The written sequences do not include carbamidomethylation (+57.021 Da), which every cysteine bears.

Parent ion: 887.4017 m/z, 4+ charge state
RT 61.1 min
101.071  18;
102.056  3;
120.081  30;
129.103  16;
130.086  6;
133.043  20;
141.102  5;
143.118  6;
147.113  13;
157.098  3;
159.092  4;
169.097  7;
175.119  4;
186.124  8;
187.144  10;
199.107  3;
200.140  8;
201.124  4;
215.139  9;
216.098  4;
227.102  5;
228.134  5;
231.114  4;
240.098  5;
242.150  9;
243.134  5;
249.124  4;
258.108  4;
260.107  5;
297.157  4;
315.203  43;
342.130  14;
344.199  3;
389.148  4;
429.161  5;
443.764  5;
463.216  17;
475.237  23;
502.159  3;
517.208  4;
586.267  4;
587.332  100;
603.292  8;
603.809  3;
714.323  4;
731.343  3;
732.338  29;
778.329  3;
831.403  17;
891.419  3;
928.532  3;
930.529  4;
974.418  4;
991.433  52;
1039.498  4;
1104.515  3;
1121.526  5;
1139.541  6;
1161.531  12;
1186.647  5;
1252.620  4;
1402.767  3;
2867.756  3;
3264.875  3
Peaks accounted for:
101.071	imm. Q
102.056	imm. E
120.081	imm. F
129.103	y1-H2O
130.086	y1-NH3
133.043	imm. C(cam)
147.113	y1
169.097	b2-NH3
186.124	b2
187.144	internal-TI-CO
199.107	internal-PE-CO
200.140	y2-H2O
201.124	y2-NH3
215.139	internal-TI
227.102	internal-PE
228.134	internal-QV
231.114	internal-FT-H2O
240.098	internal-EQ-H2O
242.150	internal-IQ
249.124	internal-FT
258.108	internal-EQ
260.107	internal-CV
297.157	b3-H2O
315.203	y3
342.130	internal-PED
389.148	internal-CVE
429.161	internal-SPED
475.237	y4
502.159	internal-PEDC
517.208	internal-CVEQ
586.267	y5-NH3
603.292	y5
714.323	y6-H2O
732.338	y6
778.329	b7
831.403	y7
891.419	b8
991.433	y8
1104.515	y9
1121.526	b10-H2O
1139.541	b10
1161.531	y10
1252.620	b11
Peptide: GKEFDNSLFTIQVSPEDCTGCGICVEQCPAK
Conf.: 90%
Competing matches: n/a
Calculated mass: 3545.5571 Da | Error: +5.8 ppm | Intensity explained: 70% | Bonds covered: 14 of 30 | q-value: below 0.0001 | Protein: Pyruvate:ferredoxin (Flavodoxin) oxidoreductase (HMPREF9195_00206, A0AA87NRN2) | Neutral mass: 3545.578 Da

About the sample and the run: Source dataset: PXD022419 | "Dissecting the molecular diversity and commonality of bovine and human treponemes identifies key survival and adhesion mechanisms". Experimental condition: material: cell pellet. The proteins underwent trypsin digestion. Spectra were acquired on Q Exactive.